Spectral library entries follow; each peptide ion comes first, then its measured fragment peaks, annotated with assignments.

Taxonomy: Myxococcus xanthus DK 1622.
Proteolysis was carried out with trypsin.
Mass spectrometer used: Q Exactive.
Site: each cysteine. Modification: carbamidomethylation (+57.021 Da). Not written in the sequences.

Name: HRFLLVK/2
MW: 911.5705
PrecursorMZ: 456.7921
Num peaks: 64
70.066 13
72.082 100 imm V
74.061 3
84.045 5
84.082 36 imm K-NH3
86.097 93 imm L/I
88.040 2
101.072 3
101.108 2 imm K
102.055 5
104.053 4
110.072 14 imm H
120.081 16 imm F
126.128 5
129.102 47 y1-H2O+
130.066 5
130.086 43 y1-NH3+
132.081 6
136.076 27
141.102 1
143.118 9
147.113 67 y1+
158.093 2
159.092 12
170.060 10
171.113 7
173.092 2
173.129 4
175.119 7
183.149 8
185.165 3
197.129 1
199.181 7 int(LL-CO)
201.087 2
201.124 2
207.112 10
211.144 6
215.138 2
227.176 3 int(LL)
228.170 4 y2-H2O+
235.107 3
246.157 1
246.181 18 y2+
247.144 8
275.139 2
340.187 7
359.266 2 y3+
397.206 4
400.250 13
413.240 2 a3+
423.224 17 b3-H2O+
441.235 44 b3+
473.718 1
482.297 2
508.312 3
510.295 5
526.324 9 a4+
536.309 32 b4-H2O+
554.319 47 b4+
637.334 3
639.410 3 a5+
666.358 1
667.404 15 b5+
809.366 1
How sure: strong, 90%